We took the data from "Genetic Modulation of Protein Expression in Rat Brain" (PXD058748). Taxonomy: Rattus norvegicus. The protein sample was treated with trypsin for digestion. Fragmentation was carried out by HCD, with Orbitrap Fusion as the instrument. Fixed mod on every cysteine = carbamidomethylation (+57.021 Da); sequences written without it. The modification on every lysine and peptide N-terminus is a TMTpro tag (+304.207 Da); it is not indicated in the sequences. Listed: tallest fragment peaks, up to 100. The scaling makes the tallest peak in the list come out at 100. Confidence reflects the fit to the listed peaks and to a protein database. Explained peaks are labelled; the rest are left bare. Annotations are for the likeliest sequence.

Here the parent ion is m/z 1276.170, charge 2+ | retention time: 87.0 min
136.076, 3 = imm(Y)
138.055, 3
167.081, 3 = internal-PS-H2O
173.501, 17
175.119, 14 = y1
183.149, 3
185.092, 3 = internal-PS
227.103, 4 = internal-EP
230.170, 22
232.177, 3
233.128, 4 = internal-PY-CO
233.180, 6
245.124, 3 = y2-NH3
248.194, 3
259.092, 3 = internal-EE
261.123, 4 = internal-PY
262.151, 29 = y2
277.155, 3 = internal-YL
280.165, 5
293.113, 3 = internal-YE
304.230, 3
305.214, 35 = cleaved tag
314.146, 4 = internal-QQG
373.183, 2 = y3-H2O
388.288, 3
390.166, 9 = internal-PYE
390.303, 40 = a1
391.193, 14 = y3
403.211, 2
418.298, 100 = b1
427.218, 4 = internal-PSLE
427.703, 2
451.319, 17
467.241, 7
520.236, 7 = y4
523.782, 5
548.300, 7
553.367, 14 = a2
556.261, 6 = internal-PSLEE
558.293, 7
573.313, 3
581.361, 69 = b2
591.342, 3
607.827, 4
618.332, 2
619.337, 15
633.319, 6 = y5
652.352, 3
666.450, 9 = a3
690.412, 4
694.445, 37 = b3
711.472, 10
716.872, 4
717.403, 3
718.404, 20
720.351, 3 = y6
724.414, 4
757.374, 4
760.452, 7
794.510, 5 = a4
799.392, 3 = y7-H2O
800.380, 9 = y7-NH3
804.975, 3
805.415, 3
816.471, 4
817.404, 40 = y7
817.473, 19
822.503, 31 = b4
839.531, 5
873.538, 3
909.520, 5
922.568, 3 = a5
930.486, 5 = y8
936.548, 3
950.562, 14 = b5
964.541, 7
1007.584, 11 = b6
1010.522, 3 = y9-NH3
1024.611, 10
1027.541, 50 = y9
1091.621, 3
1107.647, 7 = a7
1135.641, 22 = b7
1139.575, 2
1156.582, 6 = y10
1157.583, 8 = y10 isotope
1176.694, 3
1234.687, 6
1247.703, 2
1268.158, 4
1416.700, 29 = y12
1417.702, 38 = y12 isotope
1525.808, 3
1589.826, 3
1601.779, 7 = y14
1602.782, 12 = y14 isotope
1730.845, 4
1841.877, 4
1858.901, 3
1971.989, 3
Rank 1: LYLQQGQPYEPLPSLEESR
Posterior probability: 99%
Share of listed intensity explained: 71%; Backbone bonds with an ion: 17 of 18; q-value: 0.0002; Observed mass: 2550.325 Da